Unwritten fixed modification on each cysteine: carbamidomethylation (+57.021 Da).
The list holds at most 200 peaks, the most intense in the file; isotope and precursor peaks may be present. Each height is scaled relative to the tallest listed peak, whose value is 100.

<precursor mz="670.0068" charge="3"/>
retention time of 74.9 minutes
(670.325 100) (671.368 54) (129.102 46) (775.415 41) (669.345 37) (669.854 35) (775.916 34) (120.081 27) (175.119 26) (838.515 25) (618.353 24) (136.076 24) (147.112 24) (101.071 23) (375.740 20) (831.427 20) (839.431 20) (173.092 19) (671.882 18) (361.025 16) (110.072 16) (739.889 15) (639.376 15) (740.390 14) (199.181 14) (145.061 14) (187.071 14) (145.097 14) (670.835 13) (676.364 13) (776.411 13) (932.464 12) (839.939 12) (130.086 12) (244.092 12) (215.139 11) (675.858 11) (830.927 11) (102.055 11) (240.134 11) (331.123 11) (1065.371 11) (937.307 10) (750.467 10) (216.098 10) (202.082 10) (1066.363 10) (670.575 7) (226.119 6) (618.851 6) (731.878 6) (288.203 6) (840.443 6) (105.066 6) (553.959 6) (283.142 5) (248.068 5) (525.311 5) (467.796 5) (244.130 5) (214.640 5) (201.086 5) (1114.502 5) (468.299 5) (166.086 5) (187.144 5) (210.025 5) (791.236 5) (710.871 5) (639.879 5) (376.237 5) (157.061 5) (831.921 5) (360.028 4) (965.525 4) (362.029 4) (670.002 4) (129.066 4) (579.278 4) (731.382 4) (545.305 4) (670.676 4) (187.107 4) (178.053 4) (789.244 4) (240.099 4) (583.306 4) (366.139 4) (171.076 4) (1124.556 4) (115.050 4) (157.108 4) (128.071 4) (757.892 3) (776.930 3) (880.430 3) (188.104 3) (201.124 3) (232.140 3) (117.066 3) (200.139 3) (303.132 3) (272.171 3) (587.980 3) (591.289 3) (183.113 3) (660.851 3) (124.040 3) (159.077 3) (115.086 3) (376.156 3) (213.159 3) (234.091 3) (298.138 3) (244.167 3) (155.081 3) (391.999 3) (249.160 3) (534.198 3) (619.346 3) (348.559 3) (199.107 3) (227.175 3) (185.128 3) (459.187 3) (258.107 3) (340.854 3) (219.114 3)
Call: SGGEQAQDWDALPPKRPR, 0.99
PTMs: none | Elemental formula: C86H134N28O28 | Theoretical neutral mass: 2006.9922 Da | Precursor error: +3.2 ppm | Intensity explained: 34% | Bonds covered: 13 of 17 | Observed mass: 2006.999 Da | Order not fixed by the main ion series: S1-G2, A11-L12, P13-K15
Ion assignments:
101.071  imm Q
102.055  imm E
117.066  a_2
145.061  b_2
157.108  y_1-H2O
175.119  y_1
202.082  b_3
214.640  y_3++
244.092  int. GGE
272.171  y_2
303.132  a_4
331.123  b_4
375.740  y_6++
459.187  b_5
467.796  y_8++
468.299  y_8++ 13C
525.311  y_9++
618.353  y_10++
618.851  y_10++ 13C
670.002  p+++
675.858  y_11++
676.364  y_11++ 13C
731.382  y_12-NH3++
731.878  y_12-NH3++ 13C
739.889  y_12++
740.390  y_12++ 13C
750.467  y_6
775.415  y_13++
775.916  y_13++ 13C
776.411  y_13++ 13C2
830.927  y_14-NH3++
831.427  y_14-NH3++ 13C
839.431  y_14++
839.939  y_14++ 13C
840.443  y_14++ 13C2
932.464  y_16++

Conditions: Sample species: Homo sapiens. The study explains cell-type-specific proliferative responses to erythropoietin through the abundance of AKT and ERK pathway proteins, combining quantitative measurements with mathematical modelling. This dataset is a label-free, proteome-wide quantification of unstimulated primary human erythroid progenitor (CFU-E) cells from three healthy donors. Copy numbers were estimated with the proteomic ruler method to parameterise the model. Sample details: strain: primary erythroid progenitor (CFU-E) cells; material: whole cell lysate; clinical group: healthy donor; treatment: unstimulated, growth factor deprived; method: label-free LC-MS/MS, Q Exactive. Digestion: trypsin. The fragmentation method was HCD.